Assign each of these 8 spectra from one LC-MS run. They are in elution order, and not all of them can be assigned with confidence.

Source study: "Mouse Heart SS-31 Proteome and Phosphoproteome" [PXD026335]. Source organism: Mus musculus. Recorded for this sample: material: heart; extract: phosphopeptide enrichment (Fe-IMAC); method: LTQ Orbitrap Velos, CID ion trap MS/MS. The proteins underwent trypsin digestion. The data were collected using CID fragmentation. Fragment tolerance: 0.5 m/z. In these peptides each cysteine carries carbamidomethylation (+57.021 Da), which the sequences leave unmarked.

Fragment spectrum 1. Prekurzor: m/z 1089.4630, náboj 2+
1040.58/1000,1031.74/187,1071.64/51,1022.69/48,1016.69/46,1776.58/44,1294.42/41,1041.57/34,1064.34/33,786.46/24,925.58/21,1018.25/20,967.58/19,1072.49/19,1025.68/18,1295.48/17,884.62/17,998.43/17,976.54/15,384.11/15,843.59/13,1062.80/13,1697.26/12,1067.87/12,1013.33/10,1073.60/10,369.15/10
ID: VMHTQCHSTPDS(ph)AEDVRK
Certainty: 0.80
Other possibilities: VMHTQCHST(ph)PDSAEDVRK, probability 0.05; something unlisted, probability 0.15
Taxon: Mus musculus
Fragment assignments (top candidate): 1294.42 -> b11+ | 1776.58 -> b15+ | 1016.69 -> b17++ +VR | 786.46 -> y7-H3PO4+ | 998.43 -> y9-H3PO4+ | 925.58 -> y16-H3PO4++ | 1031.74 -> y17-NH3++ | 1064.34 -> b9-H2O+ | 1040.58 -> precursor-H3PO4++ | 1295.48 -> b11+ isotope

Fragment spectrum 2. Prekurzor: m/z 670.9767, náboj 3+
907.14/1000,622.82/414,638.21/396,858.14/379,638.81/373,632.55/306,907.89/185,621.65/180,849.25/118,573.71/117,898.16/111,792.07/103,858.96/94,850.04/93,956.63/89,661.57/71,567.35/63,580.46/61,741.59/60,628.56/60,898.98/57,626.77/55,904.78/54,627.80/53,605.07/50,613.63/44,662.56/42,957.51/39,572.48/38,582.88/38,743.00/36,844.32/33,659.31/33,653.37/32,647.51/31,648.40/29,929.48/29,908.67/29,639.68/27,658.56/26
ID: VVDDTEPVRQSS(ph)EREGK
Certainty: 0.55
Other possibilities: VVDDTEPVRQS(ph)SEREGK, probability 0.40
Fragment assignments (top candidate): 792.07 -> y13++ | 849.25 -> y14++ +D | 907.14 -> y15++ +D | 956.63 -> y16++ +V | 659.31 -> b6+ | 743.00 -> y13-H3PO4++ | 858.14 -> y15-H3PO4++ | 898.16 -> y15-H2O++ | 638.81 -> precursor-H3PO4+++

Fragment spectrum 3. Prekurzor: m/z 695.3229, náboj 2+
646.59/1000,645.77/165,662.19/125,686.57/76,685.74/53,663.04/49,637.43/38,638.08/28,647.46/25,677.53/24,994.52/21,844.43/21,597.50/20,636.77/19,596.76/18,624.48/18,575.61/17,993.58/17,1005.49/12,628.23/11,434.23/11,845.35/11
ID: AATTSNPSKFS(ph)AK
Certainty: 0.80
Other possibilities: AATTSNPS(ph)KFSAK, probability 0.05
Taxon: Mus musculus
Fragment assignments (top candidate): 844.43 -> y7+ | 1005.49 -> b10+ | 434.23 -> y4-H3PO4+ | 646.59 -> precursor-H3PO4++ | 686.57 -> precursor-H2O++ | 845.35 -> y7+ isotope

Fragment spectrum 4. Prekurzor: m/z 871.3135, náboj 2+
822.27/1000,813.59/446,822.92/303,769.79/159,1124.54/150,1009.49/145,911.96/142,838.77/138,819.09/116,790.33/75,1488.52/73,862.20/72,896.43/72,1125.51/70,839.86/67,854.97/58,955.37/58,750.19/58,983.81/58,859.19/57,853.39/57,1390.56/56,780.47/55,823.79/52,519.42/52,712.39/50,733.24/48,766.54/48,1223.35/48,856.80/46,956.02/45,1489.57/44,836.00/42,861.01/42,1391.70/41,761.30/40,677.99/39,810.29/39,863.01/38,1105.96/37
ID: RPPPAM(ox)DDLDDDS(ph)DS
Certainty: 0.99
Other possibilities: -
Taxon: Mus musculus
Fragment assignments: 733.24 -> y6+ | 1223.35 -> y10+ | 1488.52 -> y13+ +PPA | 519.42 -> b5+ | 896.43 -> b8+ +M(ox)DD | 1009.49 -> b9+ +L | 1124.54 -> b10+ +D | 819.09 -> b14++ | 1390.56 -> y13-H3PO4+ | 712.39 -> b13-H3PO4++ | 769.79 -> b14-H3PO4++ | 822.27 -> precursor-H3PO4++ | 1391.70 -> y13-H3PO4+ isotope | 1489.57 -> y13+ isotope

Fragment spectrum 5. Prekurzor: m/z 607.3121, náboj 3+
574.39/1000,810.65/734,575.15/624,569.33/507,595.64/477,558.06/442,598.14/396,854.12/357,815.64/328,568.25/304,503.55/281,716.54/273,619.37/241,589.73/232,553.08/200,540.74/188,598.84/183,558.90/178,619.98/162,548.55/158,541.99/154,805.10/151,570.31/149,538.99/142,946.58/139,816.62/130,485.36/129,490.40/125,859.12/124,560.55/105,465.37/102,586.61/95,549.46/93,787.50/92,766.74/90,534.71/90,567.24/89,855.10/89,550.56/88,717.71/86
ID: ISSKS(ph)PGHMVILNQTK
Certainty: 0.90
Other possibilities: -
Taxon: Mus musculus
Fragment assignments: 490.40 -> y4+ | 716.54 -> y6+ +IL | 815.64 -> y7+ +V | 946.58 -> y8+ +M | 619.37 -> y11++ +PGH | 810.65 -> y14++ +SKS(ph) | 854.12 -> y15++ +S | 503.55 -> b9++ | 553.08 -> b10++ +V | 485.36 -> b5-H3PO4+ | 560.55 -> b11-H3PO4++ | 574.39 -> precursor-H3PO4+++ | 717.71 -> y6+ isotope | 816.62 -> y7+ isotope

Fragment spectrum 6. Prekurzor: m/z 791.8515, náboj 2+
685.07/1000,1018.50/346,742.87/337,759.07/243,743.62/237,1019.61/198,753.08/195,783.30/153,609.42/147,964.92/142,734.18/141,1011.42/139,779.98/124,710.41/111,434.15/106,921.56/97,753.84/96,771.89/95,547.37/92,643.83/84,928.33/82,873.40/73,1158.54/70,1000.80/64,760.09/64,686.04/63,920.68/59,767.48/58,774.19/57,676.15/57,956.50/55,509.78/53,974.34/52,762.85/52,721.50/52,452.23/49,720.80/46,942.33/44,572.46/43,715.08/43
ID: VDPIM(ox)SDVTPTS(ph)PK
Certainty: 0.80
Other possibilities: VDPIM(ox)SDVTPT(ph)SPK, probability 0.10
Taxon: Mus musculus
Fragment assignments (top candidate): 609.42 -> y5+ | 710.41 -> y6+ +T | 1011.42 -> y9+ +SDV | 1158.54 -> y10+ +M(ox) | 685.07 -> y12++ +PI | 572.46 -> b5+ | 774.19 -> b7+ +SD | 873.40 -> b8+ +V | 974.34 -> b9+ +T | 956.50 -> b9-H2O+ | 742.87 -> precursor-H3PO4++

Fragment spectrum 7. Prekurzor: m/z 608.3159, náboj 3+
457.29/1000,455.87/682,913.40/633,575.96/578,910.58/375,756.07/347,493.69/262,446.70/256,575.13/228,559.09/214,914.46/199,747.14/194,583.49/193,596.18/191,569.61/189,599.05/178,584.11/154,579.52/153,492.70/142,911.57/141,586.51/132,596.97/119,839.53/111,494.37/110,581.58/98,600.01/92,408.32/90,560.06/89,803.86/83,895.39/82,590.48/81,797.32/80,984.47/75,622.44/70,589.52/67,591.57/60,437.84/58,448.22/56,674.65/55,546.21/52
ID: AKIPGTGTLAPTAS(ph)VSGSK
Certainty: 0.35
Other possibilities: AKIPGTGTLAPTASVS(ph)GSK, probability 0.30; AKIPGTGTLAPTASVSGS(ph)K, probability 0.20
Taxon: Mus musculus
Fragment assignments (top candidate): 913.40 -> y9+ | 457.29 -> y9++ | 984.47 -> y10+ +A | 492.70 -> y10++ | 756.07 -> y16++ | 839.53 -> b9+ | 910.58 -> b10+ +A | 455.87 -> b10++ | 590.48 -> b13++ +PTA | 408.32 -> y9-H3PO4++ | 448.22 -> y9-H2O++ | 579.52 -> y13-H3PO4++ | 581.58 -> b13-H2O++ | 674.65 -> b15-H3PO4++ | 575.96 -> precursor-H3PO4+++ | 911.57 -> b10+ isotope | 914.46 -> y9+ isotope

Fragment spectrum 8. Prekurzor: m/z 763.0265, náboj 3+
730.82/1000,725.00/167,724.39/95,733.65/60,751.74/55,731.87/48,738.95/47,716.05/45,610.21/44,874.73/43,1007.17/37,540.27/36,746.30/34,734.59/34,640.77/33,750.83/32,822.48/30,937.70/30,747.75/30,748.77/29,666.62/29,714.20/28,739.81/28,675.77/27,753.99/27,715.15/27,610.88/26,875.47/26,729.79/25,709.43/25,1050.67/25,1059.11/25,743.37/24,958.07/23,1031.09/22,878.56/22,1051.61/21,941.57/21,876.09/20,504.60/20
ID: RTSDS(ph)HEDAGTLDFSSLLKK
Certainty: 0.40
Other possibilities: RTS(ph)DSHEDAGTLDFSSLLKK, probability 0.30; RT(ph)SDSHEDAGTLDFSSLLKK, probability 0.20
Taxon: Mus musculus
Fragment assignments (top candidate): 937.70 -> y8+ | 1050.67 -> y9+ +L | 875.47 -> b7-H2O+ | 724.39 -> b13-H2O++ | 958.07 -> b18-H3PO4++ | 730.82 -> precursor-H3PO4+++ | 1051.61 -> y9+ isotope